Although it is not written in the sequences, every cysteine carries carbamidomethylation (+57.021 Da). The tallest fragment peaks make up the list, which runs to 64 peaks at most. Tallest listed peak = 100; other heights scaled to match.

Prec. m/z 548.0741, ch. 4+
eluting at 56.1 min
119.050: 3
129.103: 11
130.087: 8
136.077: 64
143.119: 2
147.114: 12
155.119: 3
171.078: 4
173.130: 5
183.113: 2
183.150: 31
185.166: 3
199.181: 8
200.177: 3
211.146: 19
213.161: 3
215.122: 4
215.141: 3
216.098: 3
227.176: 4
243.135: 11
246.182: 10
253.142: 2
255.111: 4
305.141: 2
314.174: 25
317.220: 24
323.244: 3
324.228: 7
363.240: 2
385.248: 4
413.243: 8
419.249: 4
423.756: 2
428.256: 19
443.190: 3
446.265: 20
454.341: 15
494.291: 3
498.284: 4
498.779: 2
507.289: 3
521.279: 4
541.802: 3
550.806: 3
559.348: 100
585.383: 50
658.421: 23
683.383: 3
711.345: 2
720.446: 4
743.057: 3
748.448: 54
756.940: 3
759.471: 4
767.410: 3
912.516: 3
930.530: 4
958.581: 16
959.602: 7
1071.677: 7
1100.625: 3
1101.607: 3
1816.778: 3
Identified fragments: 559.348 is y5 | 136.077 is imm(Y) | 748.448 is b6 | 585.383 is b5 | 314.174 is internal-IEA | 317.220 is y3 | 658.421 is y6 | 446.265 is y4 | 211.146 is b2-NH3 | 428.256 is y4-H2O | 958.581 is b8 | 454.341 is b4 | 147.114 is y1 | 243.135 is internal-IE | 129.103 is y1-H2O | 246.182 is y2 | 413.243 is internal-VIEA | 199.181 is internal-LL-CO | 130.087 is y1-NH3 | 1071.677 is b9 | 324.228 is b3-NH3 | 215.122 is y4-NH3(2+) | 759.471 is y7 | 521.279 is internal-LLMY | 227.176 is internal-LL | 930.530 is y9 | 912.516 is y9-H2O | 323.244 is b3-H2O | 215.141 is internal-IE-CO | 507.289 is y10-H2O(2+) | 200.177 is a2 | 550.806 is y11-H2O(2+) | 185.166 is internal-VL-CO | 213.161 is internal-VL | 216.098 is internal-NT
First choice: KVLLMYPILSTGNTVIEAVK
Conf.: very high
Monoisotopic mass: 2188.2541 Da; Error: +6.0 ppm; Backbone bonds with an ion: 13 of 19; Protein: Uracil phosphoribosyltransferase homolog (UPRT, Q96BW1); Taxon: Homo sapiens; Order taken from the database: K1-L4, P7-I8, S10-T11, G12-N13

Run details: Sample origin: Homo sapiens. Digestion was done with trypsin. Fragmentation method: HCD.